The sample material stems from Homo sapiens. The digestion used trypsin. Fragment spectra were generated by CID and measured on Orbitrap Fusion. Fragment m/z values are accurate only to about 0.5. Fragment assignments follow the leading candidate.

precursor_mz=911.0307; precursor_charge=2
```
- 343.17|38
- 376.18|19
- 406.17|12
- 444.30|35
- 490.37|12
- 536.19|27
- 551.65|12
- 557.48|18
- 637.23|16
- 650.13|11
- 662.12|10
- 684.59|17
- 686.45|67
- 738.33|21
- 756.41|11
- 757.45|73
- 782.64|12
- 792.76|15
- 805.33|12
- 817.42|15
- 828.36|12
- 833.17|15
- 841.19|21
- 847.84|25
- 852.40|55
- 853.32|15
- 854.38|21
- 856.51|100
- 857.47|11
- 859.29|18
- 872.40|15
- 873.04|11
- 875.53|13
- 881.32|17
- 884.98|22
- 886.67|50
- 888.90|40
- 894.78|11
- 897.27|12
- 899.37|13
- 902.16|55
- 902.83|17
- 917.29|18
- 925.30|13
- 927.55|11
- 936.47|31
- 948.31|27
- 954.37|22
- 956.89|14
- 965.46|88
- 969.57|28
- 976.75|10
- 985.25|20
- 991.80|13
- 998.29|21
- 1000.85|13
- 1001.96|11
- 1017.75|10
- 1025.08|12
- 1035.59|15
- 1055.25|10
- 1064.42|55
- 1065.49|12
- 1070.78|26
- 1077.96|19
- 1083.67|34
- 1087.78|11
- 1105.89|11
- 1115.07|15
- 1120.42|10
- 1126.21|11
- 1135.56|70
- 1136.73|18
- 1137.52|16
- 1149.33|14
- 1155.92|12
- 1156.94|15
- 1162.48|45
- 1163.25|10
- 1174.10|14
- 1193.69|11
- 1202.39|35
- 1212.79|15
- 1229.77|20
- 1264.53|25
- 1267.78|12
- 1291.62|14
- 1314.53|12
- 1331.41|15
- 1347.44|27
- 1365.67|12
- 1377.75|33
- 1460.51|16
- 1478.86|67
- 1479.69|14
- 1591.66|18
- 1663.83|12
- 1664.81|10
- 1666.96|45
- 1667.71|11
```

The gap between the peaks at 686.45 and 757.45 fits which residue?
Gap of 71.00 observed, consistent with residue mass 71.04 for alanine (A).

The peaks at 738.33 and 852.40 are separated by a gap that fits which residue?
The interval measures 114.07 and matches asparagine (N), residue mass 114.04.

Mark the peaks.
343.17 b1; 376.18 y1; 444.30 b2; 536.19 y2; 557.48 b3; 637.23 y3; 686.45 b4; 738.33 y4; 757.45 b5; 852.40 y5; 853.32 y5 13C; 856.51 b6; 857.47 b6 13C; 902.16 precursor-H2O 2+; 965.46 y6; 969.57 b7; 1064.42 y7; 1065.49 y7 13C; 1083.67 b8; 1135.56 y8; 1136.73 y8 13C; 1264.53 y9; 1267.78 b10-H2O; 1377.75 y10; 1478.86 y11; 1479.69 y11 13C

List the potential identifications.
[+229.1629]-ITLEAVLNTTC[+57.0215]K[+229.1629], almost certain

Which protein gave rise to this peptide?
Zinc finger CCHC domain-containing protein 17 (ZCCHC17, Q9NP64), residues 123 to 134.

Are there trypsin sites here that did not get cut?
No site was missed.

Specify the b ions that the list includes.
b1, b2, b3, b4, b5, b6, b7 and b8.